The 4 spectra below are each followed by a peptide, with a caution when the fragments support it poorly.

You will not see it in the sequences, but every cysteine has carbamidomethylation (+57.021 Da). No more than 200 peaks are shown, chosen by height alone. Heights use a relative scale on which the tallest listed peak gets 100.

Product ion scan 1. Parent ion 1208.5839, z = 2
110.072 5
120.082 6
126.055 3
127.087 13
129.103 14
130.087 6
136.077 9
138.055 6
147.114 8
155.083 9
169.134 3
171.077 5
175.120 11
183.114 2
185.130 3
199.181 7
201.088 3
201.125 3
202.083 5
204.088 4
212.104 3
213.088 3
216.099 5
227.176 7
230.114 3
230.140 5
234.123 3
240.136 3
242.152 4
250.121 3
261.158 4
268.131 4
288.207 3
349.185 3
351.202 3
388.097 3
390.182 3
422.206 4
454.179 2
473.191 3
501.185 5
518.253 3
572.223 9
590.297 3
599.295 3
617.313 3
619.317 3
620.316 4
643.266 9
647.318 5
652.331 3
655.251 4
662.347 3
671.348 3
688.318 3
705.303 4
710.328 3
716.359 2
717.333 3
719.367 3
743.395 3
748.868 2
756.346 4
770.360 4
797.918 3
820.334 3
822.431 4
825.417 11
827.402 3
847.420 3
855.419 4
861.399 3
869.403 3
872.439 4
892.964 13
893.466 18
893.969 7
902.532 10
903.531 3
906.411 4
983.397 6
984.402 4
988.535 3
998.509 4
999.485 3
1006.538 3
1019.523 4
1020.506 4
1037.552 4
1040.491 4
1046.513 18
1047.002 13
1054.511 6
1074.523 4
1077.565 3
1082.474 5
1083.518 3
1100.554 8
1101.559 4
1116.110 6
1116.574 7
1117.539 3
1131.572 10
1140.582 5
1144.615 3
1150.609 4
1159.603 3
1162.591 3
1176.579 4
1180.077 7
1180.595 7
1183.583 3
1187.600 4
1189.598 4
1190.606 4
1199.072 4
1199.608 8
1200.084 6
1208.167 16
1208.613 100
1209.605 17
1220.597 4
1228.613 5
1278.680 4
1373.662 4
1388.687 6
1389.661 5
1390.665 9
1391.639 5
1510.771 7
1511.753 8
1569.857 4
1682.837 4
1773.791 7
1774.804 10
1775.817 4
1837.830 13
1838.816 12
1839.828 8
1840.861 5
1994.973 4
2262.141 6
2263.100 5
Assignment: GPP(ox)GPPGASGDGSLLSLDYAELSSR
Confidence: 65%
Assigned peaks:
  175.120 y(1)
  349.185 y(3)
  662.347 y(6)
  825.417 y(7)
  1510.771 y(14)
  1682.837 y(16)
  1994.973 y(20)
  1046.513 y(21)^2
  1131.572 y(23)^2
  1180.077 y(24)^2
  155.083 b(2)
  268.131 b(3)
  422.206 b(5)
  647.318 b(8)
  906.411 b(11)
  250.121 b(3)-H2O
  127.087 a(2)
  240.136 a(3)
  1200.084 precursor-NH3^2
  216.099 int. GAS
  136.077 imm Y

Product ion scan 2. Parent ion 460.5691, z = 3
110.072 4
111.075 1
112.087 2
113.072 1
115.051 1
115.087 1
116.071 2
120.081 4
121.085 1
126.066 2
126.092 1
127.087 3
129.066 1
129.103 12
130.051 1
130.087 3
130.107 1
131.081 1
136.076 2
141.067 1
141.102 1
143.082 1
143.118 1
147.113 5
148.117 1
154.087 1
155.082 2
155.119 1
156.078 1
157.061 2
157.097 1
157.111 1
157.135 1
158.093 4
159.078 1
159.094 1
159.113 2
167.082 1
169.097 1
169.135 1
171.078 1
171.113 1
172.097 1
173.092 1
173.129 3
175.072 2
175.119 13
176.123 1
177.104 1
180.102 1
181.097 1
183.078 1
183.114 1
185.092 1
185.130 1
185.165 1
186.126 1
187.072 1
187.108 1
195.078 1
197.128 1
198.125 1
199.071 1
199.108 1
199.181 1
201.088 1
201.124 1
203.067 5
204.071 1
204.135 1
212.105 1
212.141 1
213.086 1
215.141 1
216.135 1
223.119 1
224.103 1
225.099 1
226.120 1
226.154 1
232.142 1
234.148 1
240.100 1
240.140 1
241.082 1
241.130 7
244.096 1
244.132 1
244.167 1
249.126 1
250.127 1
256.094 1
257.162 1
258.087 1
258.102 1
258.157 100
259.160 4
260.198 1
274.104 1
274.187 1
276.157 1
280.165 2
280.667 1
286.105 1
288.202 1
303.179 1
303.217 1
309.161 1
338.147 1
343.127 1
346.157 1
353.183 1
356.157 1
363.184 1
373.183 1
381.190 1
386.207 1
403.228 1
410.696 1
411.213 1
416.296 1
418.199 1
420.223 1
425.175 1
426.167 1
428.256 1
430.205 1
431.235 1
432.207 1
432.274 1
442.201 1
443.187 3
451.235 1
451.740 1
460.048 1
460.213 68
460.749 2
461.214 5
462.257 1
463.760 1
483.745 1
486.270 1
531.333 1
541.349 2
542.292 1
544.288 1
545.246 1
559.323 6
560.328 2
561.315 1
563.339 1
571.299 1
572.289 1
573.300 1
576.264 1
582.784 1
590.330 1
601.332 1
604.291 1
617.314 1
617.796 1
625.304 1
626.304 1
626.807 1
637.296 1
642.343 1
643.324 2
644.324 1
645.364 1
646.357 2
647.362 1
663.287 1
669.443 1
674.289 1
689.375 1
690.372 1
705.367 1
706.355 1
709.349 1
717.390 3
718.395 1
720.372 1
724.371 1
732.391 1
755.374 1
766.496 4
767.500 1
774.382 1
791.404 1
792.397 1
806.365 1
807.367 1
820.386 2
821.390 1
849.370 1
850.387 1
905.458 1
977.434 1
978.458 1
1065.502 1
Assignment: KRFVGQ(deam)SGQEDK
Confidence: 25%
Other possibilities: KRFVGQSGQ(deam)EDK (confidence 25%)
The peaks do not settle the modification site.
Assigned peaks under the best match:
  147.113 y(1)
  576.264 y(5)
  663.287 y(6)
  849.370 y(8)
  425.175 y(8)^2
  626.304 y(11)^2
  432.274 b(3)
  531.333 b(4)
  431.235 b(8)^2
  129.103 y(1)-H2O
  130.087 y(1)-NH3
  244.132 y(2)-H2O
  617.796 y(11)-NH3^2
  112.087 imm R-NH3
  120.081 imm F
  121.085 imm F 13C
  130.107 y(1)-H2O 13C
  148.117 y(1) 13C
  626.807 y(11)^2 13C

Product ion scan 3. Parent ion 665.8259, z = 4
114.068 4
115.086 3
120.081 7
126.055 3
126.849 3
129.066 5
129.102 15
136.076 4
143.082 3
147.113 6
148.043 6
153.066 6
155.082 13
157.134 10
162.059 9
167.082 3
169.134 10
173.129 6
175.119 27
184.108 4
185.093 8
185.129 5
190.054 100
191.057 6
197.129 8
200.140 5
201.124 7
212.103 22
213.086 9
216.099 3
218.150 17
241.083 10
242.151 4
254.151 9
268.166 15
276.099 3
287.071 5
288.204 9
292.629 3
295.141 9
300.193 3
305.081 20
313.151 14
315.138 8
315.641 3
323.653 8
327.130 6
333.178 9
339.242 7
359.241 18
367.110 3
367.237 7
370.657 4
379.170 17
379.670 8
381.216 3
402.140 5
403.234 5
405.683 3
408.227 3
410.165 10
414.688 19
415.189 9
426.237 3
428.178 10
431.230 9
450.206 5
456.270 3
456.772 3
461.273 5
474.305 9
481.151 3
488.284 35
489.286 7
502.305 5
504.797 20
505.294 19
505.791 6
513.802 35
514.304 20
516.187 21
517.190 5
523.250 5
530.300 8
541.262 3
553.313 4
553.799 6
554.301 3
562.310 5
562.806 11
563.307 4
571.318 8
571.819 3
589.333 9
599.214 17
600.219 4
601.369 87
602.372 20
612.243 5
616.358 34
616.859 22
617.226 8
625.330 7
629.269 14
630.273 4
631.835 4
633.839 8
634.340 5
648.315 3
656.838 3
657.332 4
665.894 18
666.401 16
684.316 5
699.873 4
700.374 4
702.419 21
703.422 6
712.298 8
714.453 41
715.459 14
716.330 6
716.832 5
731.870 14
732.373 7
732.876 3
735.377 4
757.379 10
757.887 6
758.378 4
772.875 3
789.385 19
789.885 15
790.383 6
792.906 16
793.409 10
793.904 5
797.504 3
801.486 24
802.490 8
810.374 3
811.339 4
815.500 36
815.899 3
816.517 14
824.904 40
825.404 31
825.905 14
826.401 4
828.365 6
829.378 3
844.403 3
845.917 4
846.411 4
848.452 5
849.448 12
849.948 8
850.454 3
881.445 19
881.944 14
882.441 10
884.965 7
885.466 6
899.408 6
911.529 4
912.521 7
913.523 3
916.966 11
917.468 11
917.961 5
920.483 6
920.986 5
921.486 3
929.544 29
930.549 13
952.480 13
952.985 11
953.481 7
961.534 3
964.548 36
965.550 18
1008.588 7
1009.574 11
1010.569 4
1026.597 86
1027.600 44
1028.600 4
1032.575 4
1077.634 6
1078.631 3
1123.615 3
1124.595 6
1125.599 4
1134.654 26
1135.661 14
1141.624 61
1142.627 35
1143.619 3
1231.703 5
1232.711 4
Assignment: (ac)-QCANLQAAIADAEQRGEM(ox)ALKDAK
Confidence: 40%
Assigned peaks:
  147.113 y(1)
  218.150 y(2)
  333.178 y(3)
  461.273 y(4)
  631.835 y(11)^2
  731.870 y(13)^2
  789.385 y(14)^2
  824.904 y(15)^2
  881.445 y(16)^2
  916.966 y(17)^2
  952.480 y(18)^2
  516.187 b(4)
  629.269 b(5)
  828.365 b(7)
  899.408 b(8)
  129.102 y(1)-H2O
  200.140 y(2)-H2O
  201.124 y(2)-NH3
  699.873 y(13)-CH4SO^2
  792.906 y(15)-CH4SO^2
  815.899 y(15)-H2O^2
  849.448 y(16)-CH4SO^2
  884.965 y(17)-CH4SO^2
  920.483 y(18)-CH4SO^2
  612.243 b(5)-NH3
  811.339 b(7)-NH3
  143.082 a(1)
  517.190 b(4) 13C
  630.273 b(5) 13C
  700.374 y(13)-CH4SO^2 13C
  732.373 y(13)^2 13C
  732.876 y(13)^2 13C2
  789.885 y(14)^2 13C
  790.383 y(14)^2 13C2
  793.409 y(15)-CH4SO^2 13C
  793.904 y(15)-CH4SO^2 13C2
  825.404 y(15)^2 13C
  825.905 y(15)^2 13C2
  826.401 y(15)^2 13C3
  849.948 y(16)-CH4SO^2 13C
  850.454 y(16)-CH4SO^2 13C2
  881.944 y(16)^2 13C
  882.441 y(16)^2 13C2
  885.466 y(17)-CH4SO^2 13C
  917.468 y(17)^2 13C
  920.986 y(18)-CH4SO^2 13C
  921.486 y(18)-CH4SO^2 13C2
  952.985 y(18)^2 13C
  953.481 y(18)^2 13C2

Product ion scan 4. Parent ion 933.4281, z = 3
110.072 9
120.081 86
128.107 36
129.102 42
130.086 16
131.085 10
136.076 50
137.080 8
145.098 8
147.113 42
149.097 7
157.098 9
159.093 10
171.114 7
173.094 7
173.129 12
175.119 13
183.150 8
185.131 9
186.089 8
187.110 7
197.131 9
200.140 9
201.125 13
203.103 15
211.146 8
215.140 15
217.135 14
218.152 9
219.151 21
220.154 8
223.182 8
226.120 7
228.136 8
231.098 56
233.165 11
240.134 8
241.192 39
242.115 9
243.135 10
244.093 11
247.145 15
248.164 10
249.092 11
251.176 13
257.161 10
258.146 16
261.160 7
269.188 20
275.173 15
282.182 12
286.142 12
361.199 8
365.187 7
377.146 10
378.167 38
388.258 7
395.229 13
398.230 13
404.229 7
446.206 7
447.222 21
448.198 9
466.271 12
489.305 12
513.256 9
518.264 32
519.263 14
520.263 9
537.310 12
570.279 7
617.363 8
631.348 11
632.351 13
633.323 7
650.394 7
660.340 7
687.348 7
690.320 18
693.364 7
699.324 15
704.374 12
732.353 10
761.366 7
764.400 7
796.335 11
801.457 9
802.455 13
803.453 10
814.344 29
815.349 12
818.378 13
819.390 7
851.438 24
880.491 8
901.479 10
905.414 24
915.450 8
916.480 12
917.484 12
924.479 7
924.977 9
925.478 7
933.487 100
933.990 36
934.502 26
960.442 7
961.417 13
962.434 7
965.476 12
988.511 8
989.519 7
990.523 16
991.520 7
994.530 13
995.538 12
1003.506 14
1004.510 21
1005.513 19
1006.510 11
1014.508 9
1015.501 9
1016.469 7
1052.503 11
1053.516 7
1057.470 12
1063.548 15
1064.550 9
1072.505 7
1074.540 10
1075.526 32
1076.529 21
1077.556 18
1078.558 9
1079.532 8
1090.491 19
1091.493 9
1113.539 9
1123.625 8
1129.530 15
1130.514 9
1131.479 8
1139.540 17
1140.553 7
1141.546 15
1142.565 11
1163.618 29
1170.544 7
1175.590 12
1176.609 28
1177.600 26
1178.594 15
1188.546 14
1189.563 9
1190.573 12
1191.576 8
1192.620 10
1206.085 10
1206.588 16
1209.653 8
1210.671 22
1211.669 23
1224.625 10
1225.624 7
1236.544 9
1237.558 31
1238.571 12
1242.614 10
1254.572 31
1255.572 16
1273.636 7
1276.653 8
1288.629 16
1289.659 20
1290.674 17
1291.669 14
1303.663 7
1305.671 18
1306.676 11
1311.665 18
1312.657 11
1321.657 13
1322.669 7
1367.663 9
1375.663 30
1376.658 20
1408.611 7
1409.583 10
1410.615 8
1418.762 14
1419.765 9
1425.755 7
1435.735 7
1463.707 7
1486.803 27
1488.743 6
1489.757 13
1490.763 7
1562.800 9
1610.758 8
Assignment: (ac)-LLEDGEDFNLGDALDSSNSM(ox)QTIQK
Confidence: 85%
Share of listed intensity explained: 27%
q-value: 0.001
Assigned peaks:
  147.113 y(1)
  275.173 y(2)
  388.258 y(3)
  489.305 y(4)
  617.363 y(5)
  764.400 y(6)
  851.438 y(7)
  965.476 y(8)
  1052.503 y(9)
  1139.540 y(10)
  1254.572 y(11)
  1367.663 y(12)
  1610.758 y(15)
  269.188 b(2)
  398.230 b(3)
  513.256 b(4)
  570.279 b(5)
  699.324 b(6)
  814.344 b(7)
  961.417 b(8)
  1188.546 b(10)
  129.102 y(1)-H2O
  130.086 y(1)-NH3
  257.161 y(2)-H2O
  258.146 y(2)-NH3
  901.479 y(8)-CH4SO
  988.511 y(9)-CH4SO
  1190.573 y(11)-CH4SO
  1236.544 y(11)-H2O
  1237.558 y(11)-NH3
  251.176 b(2)-H2O
  796.335 b(7)-H2O
  1170.544 b(10)-H2O
  128.107 a(1)
  241.192 a(2)
  244.093 int. GDA
  286.142 int. LGD
  377.146 int. DFN
  120.081 imm F
  815.349 b(7) 13C
  989.519 y(9)-CH4SO 13C
  1053.516 y(9) 13C
  1140.553 y(10) 13C
  1191.576 y(11)-CH4SO 13C
  1238.571 y(11)-NH3 13C
  1255.572 y(11) 13C

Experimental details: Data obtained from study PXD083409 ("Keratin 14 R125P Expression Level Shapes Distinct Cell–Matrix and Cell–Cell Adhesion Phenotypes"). Species: Homo sapiens. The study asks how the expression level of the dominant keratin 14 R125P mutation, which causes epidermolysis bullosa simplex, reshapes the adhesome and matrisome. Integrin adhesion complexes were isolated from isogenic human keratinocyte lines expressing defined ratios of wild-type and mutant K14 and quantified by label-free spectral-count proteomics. Sample conditions: material: integrin adhesion complexes from keratinocytes; time: 72 h culture; extract: DTBP-crosslinked integrin adhesion complex isolation, in-gel trypsin digestion. Peptides were generated by digestion with trypsin. The mass spectrometer was Q Exactive HF.